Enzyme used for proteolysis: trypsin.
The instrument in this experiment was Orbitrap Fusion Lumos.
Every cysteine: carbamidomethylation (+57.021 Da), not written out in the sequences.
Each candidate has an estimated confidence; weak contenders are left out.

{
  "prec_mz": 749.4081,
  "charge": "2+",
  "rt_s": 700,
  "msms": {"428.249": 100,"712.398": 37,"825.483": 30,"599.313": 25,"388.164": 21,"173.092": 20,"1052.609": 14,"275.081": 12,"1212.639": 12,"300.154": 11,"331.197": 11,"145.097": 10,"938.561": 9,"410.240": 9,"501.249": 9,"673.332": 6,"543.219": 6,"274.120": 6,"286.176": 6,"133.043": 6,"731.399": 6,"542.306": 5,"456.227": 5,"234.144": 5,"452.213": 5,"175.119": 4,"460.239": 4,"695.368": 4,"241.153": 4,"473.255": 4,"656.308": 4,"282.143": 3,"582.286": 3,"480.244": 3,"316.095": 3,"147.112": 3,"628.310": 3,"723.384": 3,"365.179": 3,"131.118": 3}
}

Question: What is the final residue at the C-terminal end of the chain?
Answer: Lysine, K.

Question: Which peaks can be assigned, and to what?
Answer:
| m/z | ion |
|---|---|
| 147.112 | y1 |
| 234.144 | y2 |
| 331.197 | y3 |
| 428.249 | y4 |
| 599.313 | y6 |
| 712.398 | y7 |
| 825.483 | y8 |
| 938.561 | y9 |
| 1052.609 | y10 |
| 1212.639 | y11 |
| 173.092 | b2 |
| 286.176 | b3 |
| 673.332 | b6 |
| 410.240 | y4-H2O |
| 582.286 | y6-NH3 |
| 695.368 | y7-NH3 |
| 543.219 | b5-NH3 |
| 656.308 | b6-NH3 |
| 145.097 | a2 |
| 274.120 | internal IC |
| 275.081 | internal CN |
| 282.143 | internal PPS |
| 388.164 | internal ICN |
| 501.249 | internal ICNL |
| 133.043 | imm C(cam) |

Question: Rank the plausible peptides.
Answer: TAICNLILGNPPSK [99%]

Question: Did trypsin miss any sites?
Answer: The peptide contains none.

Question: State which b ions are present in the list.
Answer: b2, b3 and b6.

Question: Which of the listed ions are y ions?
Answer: y1, y2, y3, y4, y6, y7, y8, y9, y10 and y11.

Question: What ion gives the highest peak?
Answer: It is y4 at m/z 428.249: the last 4 residues (PPSK), charge 1+.